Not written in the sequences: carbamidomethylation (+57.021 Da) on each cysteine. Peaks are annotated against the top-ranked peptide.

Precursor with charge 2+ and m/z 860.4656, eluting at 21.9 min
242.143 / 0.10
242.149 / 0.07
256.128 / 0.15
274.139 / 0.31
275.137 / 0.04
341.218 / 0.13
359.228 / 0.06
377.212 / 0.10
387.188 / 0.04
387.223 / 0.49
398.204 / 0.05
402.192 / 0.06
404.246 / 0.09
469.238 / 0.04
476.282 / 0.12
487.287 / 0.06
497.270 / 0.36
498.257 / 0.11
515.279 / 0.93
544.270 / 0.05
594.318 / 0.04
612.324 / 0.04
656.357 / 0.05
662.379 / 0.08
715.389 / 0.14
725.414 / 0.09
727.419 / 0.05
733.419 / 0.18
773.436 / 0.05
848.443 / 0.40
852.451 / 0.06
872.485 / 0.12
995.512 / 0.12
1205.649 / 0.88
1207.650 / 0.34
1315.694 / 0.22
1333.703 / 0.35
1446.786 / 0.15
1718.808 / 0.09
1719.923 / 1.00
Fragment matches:
377.212: y3
476.282: y4
662.379: y6
733.419: y7
848.443: y8
995.512: y9
498.257: y9^2
1205.649: y11
1333.703: y12
1446.786: y13
773.436: y14^2
274.139: b3
387.223: b4
515.279: b5
725.414: b7
872.485: b8
1315.694: y12-H2O
715.389: y13-NH3^2
256.128: b3-H2O
497.270: b5-H2O
594.318: b6-H2O
359.228: a4
487.287: a5
1719.923: prec
242.149: internal LQ
341.218: internal VLQ
544.270: internal PLFN[Deamidated]A
Putative peptide: SSVLQPLFN[Deamidated]ASVVTTR, 99%
Monoisotopic mass: 1718.9203 Da | Mass error: -2.1 ppm | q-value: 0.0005 | Neutral mass: 1718.917 Da

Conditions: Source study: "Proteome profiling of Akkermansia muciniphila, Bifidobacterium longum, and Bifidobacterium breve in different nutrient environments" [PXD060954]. The sample comes from Akkermansia muciniphila ATCC BAA-835. Conditions of this sample: strain: ATCC BAA-835; treatment: monoculture; medium: BHI base medium; material: cell pellet; time: 24 h. Peptides were generated by digestion with trypsin. Acquisition was done on timsTOF Pro.